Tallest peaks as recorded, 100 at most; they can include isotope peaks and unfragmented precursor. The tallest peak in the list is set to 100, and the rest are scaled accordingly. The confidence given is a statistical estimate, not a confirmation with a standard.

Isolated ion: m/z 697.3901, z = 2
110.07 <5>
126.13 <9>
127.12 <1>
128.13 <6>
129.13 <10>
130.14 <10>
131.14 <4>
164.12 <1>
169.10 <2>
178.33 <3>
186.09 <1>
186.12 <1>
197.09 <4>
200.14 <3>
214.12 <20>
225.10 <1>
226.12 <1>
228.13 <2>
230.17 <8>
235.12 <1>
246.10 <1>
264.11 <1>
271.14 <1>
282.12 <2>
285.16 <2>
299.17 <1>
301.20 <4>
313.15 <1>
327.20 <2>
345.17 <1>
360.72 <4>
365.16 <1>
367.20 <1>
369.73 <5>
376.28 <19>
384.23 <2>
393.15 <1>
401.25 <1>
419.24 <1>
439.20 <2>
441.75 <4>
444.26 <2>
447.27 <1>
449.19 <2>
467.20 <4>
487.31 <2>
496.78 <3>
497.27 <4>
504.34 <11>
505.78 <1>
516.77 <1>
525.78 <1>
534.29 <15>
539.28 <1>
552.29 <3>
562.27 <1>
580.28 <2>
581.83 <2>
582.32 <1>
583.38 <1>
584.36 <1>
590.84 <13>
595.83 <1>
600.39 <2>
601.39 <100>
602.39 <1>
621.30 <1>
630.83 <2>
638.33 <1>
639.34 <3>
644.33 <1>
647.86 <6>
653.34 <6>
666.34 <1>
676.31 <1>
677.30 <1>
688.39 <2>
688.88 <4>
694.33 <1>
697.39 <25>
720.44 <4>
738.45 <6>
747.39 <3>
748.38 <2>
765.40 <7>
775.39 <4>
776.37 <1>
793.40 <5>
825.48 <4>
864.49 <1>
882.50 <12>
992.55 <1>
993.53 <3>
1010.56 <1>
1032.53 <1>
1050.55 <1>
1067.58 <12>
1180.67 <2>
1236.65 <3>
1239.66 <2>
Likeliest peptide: VNIGQGSHPQK(+229.16)
ID confidence: very high, 99%
Molecular formula: C57[13C]4H101N18[15N]O18
Theoretical neutral mass: 1392.7677 Da
Error: -1.4 ppm
Explained intensity: 83%
Bonds covered: 10 of 10
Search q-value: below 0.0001
From protein: Filamin-B (FLNB, O75369)
Location: 734-744
Taxon: Homo sapiens
Peak labels: 376.28 y1 | 504.34 y2 | 601.39 y3 | 738.45 y4 | 825.48 y5 | 882.50 y6 | 441.75 y6(2+) | 1010.56 y7 | 505.78 y7(2+) | 1067.58 y8 | 534.29 y8(2+) | 1180.67 y9 | 590.84 y9(2+) | 647.86 y10(2+) | 214.12 b2 | 327.20 b3 | 384.23 b4 | 793.40 b8 | 487.31 y2-17 | 583.38 y3-18 | 584.36 y3-17 | 720.44 y4-18 | 864.49 y6-18 | 992.55 y7-18 | 993.53 y7-17 | 496.78 y7-18(2+) | 497.27 y7-17(2+) | 1050.55 y8-17 | 525.78 y8-17(2+) | 581.83 y9-18(2+) | 582.32 y9-17(2+) | 197.09 b2-17 | 367.20 b4-17 | 638.33 b7-18 | 775.39 b8-18 | 776.37 b8-17 | 186.12 a2 | 765.40 a8 | 688.39 precursor-18(2+) | 688.88 precursor-17(2+) | 697.39 precursor(2+) | 186.09 internal GQ | 200.14 internal NI-28 | 225.10 internal SH | 226.12 internal PQ | 228.13 internal NI | 235.12 internal HP | 264.11 internal GSH-18 | 282.12 internal GSH | 285.16 internal NIG | 299.17 internal IGQ | 110.07 imm. H | 230.17 cleaved tag | 126.13 tag reporter | 127.12 tag reporter | 128.13 tag reporter | 129.13 tag reporter | 130.14 tag reporter | 131.14 tag reporter | 602.39 y3 M+1

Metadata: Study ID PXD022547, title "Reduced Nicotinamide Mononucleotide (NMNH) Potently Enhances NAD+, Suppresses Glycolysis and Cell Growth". This one is from Homo sapiens. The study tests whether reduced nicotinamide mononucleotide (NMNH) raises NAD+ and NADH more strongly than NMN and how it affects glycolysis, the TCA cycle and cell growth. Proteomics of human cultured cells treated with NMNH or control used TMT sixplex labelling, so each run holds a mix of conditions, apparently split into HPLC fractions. The protease here was trypsin. Spectra from Orbitrap Fusion Lumos, fragmentation method HCD.